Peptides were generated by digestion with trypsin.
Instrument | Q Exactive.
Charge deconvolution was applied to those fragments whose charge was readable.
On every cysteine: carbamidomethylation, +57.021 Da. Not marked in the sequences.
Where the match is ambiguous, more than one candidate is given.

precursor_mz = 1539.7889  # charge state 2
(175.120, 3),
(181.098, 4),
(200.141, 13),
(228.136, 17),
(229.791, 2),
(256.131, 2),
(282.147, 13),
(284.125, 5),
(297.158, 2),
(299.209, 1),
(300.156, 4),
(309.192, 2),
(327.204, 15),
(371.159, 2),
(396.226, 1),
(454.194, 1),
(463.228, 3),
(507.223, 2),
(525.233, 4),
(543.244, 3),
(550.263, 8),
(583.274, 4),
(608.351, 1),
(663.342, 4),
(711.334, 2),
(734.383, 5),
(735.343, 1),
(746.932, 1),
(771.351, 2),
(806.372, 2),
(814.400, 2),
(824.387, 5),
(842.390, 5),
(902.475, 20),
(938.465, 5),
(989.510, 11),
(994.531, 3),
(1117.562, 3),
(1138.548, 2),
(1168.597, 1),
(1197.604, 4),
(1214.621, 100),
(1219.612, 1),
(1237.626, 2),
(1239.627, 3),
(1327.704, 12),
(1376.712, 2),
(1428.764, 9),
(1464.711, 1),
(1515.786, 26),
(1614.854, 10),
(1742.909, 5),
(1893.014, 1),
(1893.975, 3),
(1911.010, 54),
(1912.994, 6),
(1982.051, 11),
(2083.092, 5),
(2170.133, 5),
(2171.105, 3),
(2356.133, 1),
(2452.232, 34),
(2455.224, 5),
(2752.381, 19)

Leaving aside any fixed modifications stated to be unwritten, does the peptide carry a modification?
Modifications to report: none.

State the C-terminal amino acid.
That is arginine (R).

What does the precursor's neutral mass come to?
3077.563 Da, from (m/z − 1.00728) × 2.

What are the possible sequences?
1. NLVPTTPGESTAPAQVSTLPQSPAALSSSNR | 0.99

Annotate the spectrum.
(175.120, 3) y1,
(181.098, 4) none,
(200.141, 13) a2,
(228.136, 17) b2,
(229.791, 2) none,
(256.131, 2) internal TPG,
(282.147, 13) internal PTT-H2O,
(284.125, 5) internal PGE,
(297.158, 2) internal PAQ,
(299.209, 1) a3,
(300.156, 4) internal PTT,
(309.192, 2) b3-H2O,
(327.204, 15) b3,
(371.159, 2) internal PGES,
(396.226, 1) internal PAQV,
(454.194, 1) none,
(463.228, 3) y4,
(507.223, 2) none,
(525.233, 4) none,
(543.244, 3) internal PGESTA,
(550.263, 8) y5,
(583.274, 4) internal PTTPGE,
(608.351, 1) b6-H2O,
(663.342, 4) y6,
(711.334, 2) none,
(734.383, 5) y7,
(735.343, 1) none,
(746.932, 1) none,
(771.351, 2) none,
(806.372, 2) none,
(814.400, 2) none,
(824.387, 5) none,
(842.390, 5) none,
(902.475, 20) y9,
(938.465, 5) none,
(989.510, 11) y10,
(994.531, 3) none,
(1117.562, 3) y11,
(1138.548, 2) none,
(1168.597, 1) b12,
(1197.604, 4) y12-NH3,
(1214.621, 100) y12,
(1219.612, 1) none,
(1237.626, 2) none,
(1239.627, 3) none,
(1327.704, 12) y13,
(1376.712, 2) y28++,
(1428.764, 9) y14,
(1464.711, 1) none,
(1515.786, 26) y15,
(1614.854, 10) y16,
(1742.909, 5) y17,
(1893.014, 1) y19-H2O,
(1893.975, 3) y19-NH3,
(1911.010, 54) y19,
(1912.994, 6) none,
(1982.051, 11) y20,
(2083.092, 5) y21,
(2170.133, 5) y22,
(2171.105, 3) none,
(2356.133, 1) none,
(2452.232, 34) none,
(2455.224, 5) none,
(2752.381, 19) y28

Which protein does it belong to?
Isoform 3 of Zinc finger CCCH-type antiviral protein 1 (ZC3HAV1, Q7Z2W4-3), residues 551 to 581.